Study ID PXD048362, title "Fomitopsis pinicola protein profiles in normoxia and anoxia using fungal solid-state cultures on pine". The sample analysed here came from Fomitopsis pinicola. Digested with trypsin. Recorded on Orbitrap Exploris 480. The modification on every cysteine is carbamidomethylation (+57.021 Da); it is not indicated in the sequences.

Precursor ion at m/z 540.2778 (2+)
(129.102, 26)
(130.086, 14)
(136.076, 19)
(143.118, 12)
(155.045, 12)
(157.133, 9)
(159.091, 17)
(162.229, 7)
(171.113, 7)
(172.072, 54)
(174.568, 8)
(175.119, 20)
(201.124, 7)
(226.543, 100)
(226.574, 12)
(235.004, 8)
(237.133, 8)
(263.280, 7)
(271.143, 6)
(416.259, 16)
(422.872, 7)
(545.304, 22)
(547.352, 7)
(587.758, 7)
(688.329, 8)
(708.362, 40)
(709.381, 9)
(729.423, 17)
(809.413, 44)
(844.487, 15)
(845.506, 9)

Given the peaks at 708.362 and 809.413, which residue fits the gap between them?
With a residue mass of 101.048, threonine (T) matches the gap of 101.051.

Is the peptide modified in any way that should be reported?
No modification to report.

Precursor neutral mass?
The m/z less the proton mass (1.00728), all multiplied by 2, is 1078.541 Da.

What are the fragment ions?
175.119,y1
416.259,y4
545.304,y5
708.362,y6
809.413,y7
172.072,b2
271.143,b3
155.045,b2-NH3
201.124,int VT
136.076,Y immonium

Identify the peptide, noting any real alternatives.
GNVTYEIAGR, near certain, 99%

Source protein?
PH domain-containing protein (FOMPIDRAFT_1131897, S8DR23, Fomitopsis schrenkii), residues 952 to 961.